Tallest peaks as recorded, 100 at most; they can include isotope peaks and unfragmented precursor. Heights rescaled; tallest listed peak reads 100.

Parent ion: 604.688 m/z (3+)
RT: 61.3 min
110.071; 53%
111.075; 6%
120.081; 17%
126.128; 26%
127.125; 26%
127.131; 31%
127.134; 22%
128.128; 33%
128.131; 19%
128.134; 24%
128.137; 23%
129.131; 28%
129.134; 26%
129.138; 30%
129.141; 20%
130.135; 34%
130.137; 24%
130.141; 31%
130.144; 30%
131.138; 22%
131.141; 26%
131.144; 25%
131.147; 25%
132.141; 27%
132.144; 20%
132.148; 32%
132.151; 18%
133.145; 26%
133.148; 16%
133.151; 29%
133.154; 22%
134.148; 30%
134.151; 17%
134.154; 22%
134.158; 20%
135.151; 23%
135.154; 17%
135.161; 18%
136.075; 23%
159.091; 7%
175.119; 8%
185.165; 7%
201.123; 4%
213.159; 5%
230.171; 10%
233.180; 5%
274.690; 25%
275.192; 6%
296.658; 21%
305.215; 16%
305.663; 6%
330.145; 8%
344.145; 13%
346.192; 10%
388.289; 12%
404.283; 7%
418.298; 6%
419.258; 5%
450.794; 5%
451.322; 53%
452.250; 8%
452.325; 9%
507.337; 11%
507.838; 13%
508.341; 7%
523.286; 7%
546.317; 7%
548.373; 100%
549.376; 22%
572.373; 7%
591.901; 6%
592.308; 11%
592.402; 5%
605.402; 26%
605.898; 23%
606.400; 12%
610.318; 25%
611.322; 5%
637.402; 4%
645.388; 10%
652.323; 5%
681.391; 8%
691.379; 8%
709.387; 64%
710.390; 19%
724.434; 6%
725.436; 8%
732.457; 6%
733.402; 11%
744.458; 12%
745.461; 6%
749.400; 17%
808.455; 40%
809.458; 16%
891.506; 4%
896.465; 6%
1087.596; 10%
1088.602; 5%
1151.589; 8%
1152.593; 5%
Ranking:
* [TMTpro]-M[Oxidation]ASVVIDDLPK[TMTpro]: 99%
Mods: a TMTpro tag on the N-terminus, oxidation on M1 and a TMTpro tag on K11
Formula: C68[13C]14H140N14[15N]4O24S
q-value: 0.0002
Source protein: DNA excision repair protein ERCC-6-like (ERCC6L, Q2NKX8)
Location: 772-782
Fragment matches: reporter at 126.128, reporter at 127.125, reporter at 127.131, reporter at 127.134, reporter at 128.128, reporter at 128.131, reporter at 128.134, reporter at 128.137, reporter at 129.131, reporter at 129.134, reporter at 129.138, reporter at 129.141, reporter at 130.135, reporter at 130.137, reporter at 130.141, reporter at 130.144, reporter at 131.138, reporter at 131.141, reporter at 131.144, reporter at 131.147, reporter at 132.141, reporter at 132.144, reporter at 132.148, reporter at 132.151, reporter at 133.145, reporter at 133.148, reporter at 133.151, reporter at 133.154, reporter at 134.148, reporter at 134.151, reporter at 134.154, reporter at 134.158, reporter at 135.151, reporter at 135.154, reporter at 135.161, int(VI-28) at 185.165, int(VI) at 213.159, y2^2 at 274.690, y2^2 M+1 at 275.192, cleaved tag at 305.215, int(IDD) at 344.145, y1 at 451.322, b1 at 452.250, y1 M+1 at 452.325, b2 at 523.286, b3-64 at 546.317, y2 at 548.373, y2 M+1 at 549.376, b3-18 at 592.308, b3 at 610.318, b3 M+1 at 611.322, y9^2 at 645.388, a4 at 681.391, b4-18 at 691.379, b4 at 709.387, b4 M+1 at 710.390, b5-64 at 744.458, b5-64 M+1 at 745.461, b5 at 808.455, b5 M+1 at 809.458, y5 at 891.506, b8-64 at 1087.596, b8-64 M+1 at 1088.602, b8 at 1151.589, b8 M+1 at 1152.593

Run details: Sample: Homo sapiens. Sample conditions: material: cells. Cleavage enzyme: trypsin. Dissociation method: HCD.